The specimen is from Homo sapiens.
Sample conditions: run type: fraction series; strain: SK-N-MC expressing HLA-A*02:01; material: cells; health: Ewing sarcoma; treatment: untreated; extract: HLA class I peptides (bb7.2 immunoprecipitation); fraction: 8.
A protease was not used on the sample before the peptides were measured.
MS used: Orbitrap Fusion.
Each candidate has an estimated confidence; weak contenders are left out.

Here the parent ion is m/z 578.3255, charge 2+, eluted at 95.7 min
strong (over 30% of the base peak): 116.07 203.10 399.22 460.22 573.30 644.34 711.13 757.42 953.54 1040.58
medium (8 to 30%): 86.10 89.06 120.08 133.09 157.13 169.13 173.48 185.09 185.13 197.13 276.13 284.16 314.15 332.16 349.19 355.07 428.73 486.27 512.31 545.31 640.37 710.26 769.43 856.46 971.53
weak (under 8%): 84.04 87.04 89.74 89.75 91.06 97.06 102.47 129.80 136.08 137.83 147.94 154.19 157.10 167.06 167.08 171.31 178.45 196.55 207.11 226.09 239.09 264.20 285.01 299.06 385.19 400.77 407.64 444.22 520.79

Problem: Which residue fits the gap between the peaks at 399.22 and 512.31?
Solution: Gap: 113.09 | Match: leucine or isoleucine (L/I) | Residue mass: 113.08

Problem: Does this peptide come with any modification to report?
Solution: Nope.

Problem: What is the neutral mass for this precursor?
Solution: 1154.636 Da; that is (m/z − 1.00728) times 2.

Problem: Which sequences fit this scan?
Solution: ALPSFQIPVSP - confident, 99%

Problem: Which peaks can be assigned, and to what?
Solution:
y1	116.07
y2	203.10
y4	399.22
y5	512.31
y6	640.37
y9	971.53
b2	185.13
b6	644.34
b7	757.42
b9	953.54
b10	1040.58
y2-H2O	185.09
y3-H2O	284.16
y7-H2O	769.43
y8-H2O	856.46
a2	157.13
int. PV-CO	169.13
int. PV	197.13
int. FQ	276.13
int. PSF-H2O	314.15
int. PSF	332.16
int. PSFQ	460.22
int. PSFQI	573.30
immonium Q-NH3	84.04
immonium L/I	86.10
immonium F	120.08

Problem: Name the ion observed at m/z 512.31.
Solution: m/z 512.31 is assigned as y5, that is, the last 5 residues (IPVSP), charge 1+.

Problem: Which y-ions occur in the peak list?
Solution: y1, y2, y4, y5, y6 and y9.

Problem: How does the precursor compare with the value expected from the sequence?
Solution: The calculated m/z is 578.3241, so the error is +2.5 ppm.

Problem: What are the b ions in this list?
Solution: b2, b6, b7, b9 and b10.